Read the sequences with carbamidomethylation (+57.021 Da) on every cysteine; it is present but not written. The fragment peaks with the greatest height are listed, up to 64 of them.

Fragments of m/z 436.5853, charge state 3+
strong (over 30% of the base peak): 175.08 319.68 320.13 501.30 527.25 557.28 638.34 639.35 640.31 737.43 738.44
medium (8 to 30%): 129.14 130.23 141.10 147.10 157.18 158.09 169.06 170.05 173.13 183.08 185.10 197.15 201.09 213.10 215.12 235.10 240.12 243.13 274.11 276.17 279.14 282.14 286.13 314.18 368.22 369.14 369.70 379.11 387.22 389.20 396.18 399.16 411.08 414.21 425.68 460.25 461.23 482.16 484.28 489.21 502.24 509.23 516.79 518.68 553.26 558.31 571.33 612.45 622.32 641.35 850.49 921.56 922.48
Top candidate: GSLEAIVHNLVR, 0.99
Formula: C57H98N18O17 | Theoretical neutral mass: 1306.7357 Da | Matched intensity: 42% | Observed mass: 1306.734 Da | Order taken from the database: G1-E4
Annotation: 175.08: y1, 240.12: b3-H2O, 274.11: y2, 286.13: b6(2+), 319.68: y5(2+), 369.70: y6(2+), 387.22: y3, 425.68: y7(2+), 484.28: y4-NH3, 501.30: y4, 502.24: y4 iso1, 553.26: b6-H2O, 571.33: b6, 638.34: y5, 639.35: y5 iso1, 737.43: y6, 738.44: y6 iso1, 850.49: y7, 921.56: y8

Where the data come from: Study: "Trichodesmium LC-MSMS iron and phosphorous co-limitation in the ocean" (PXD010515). The sample was taken from Trichodesmium erythraeum IMS101. Trichodesmium erythraeum IMS101 was grown under replete, iron-limited, phosphorus-limited and Fe/P co-limited conditions. Cell lines had been selected under 380 or 750 ppm CO2 for about 7 years. The study compares label-free proteomes across nutrient and CO2 treatments with three biological replicates each. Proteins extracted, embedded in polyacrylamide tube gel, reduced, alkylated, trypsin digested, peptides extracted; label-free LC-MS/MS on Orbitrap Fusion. The peptides result from digestion with trypsin. MS/MS acquired on Orbitrap Fusion. MS2 resolution: low (0.5 m/z tolerance).